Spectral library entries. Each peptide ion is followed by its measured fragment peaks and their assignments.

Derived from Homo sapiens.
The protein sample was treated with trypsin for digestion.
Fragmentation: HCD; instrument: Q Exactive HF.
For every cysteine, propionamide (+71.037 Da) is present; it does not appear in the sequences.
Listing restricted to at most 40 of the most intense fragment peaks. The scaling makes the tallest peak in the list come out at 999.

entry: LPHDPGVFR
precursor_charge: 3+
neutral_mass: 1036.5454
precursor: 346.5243
peak_mz: [72.0815,84.0450,84.0814,86.0969,102.0553,104.0532,110.0716,120.0810,129.1024,147.1128,157.1336,166.0613,172.1159,175.1190,187.1079,200.1394,217.1370,219.0800,221.1035,235.1192,245.1298,247.0750,249.0985,253.0934,267.1087,274.1880,281.6647,288.2036,301.1874,322.1877,337.1812,350.1463,414.2120,421.2559,425.2623,446.2727,462.7379,478.2778,559.3576,575.3304]
relInt: [447,76,188,999,56,179,250,313,244,120,62,78,92,381,60,54,291,218,75,167,60,101,76,105,53,59,80,98,61,138,109,82,91,110,166,302,58,60,95,236]
ann: ["immonium V",null,null,"immonium L/I",null,null,"immonium H","immonium F",null,null,null,null,null,"y1",null,null,null,null,null,"int(PH)",null,null,null,"int(HD)",null,null,null,null,null,"y2",null,"int(PHD)","y7 2+","y3",null,null,"y8 2+","y4",null,"y5"]
Conf.: 0.99

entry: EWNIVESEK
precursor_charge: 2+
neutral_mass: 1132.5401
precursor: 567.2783
peak_mz: [84.0449,84.0813,86.0969,87.0558,88.0398,102.0553,110.0716,120.0812,129.1025,130.0652,136.0758,147.1128,155.1176,157.0609,159.0916,175.1190,183.1128,200.1394,228.1348,270.1241,283.1039,288.1340,298.1180,363.1880,412.1613,474.2205,492.2308,516.2845,532.9407,591.2994,604.3461,617.3330,704.3812,728.8702,737.3761,793.9188,798.9080,801.3928,818.4265,978.5034]
relInt: [144,223,864,204,225,139,306,203,253,207,309,180,81,176,89,224,164,460,122,275,88,156,309,276,426,128,289,111,119,694,92,102,201,89,999,228,368,83,313,118]
ann: ["immonium E-H2O","immonium K-NH3","immonium L/I","immonium N",null,"a1",null,null,"y1-H2O",null,null,"y1",null,null,"immonium W",null,null,"int(NI-CO)","int(NI)",null,null,"a2","b2-H2O","y3","b3-H2O","y4-H2O","y4",null,null,"y5",null,null,"y6",null,null,null,null,"y7-NH3","y7",null]
Conf.: 0.99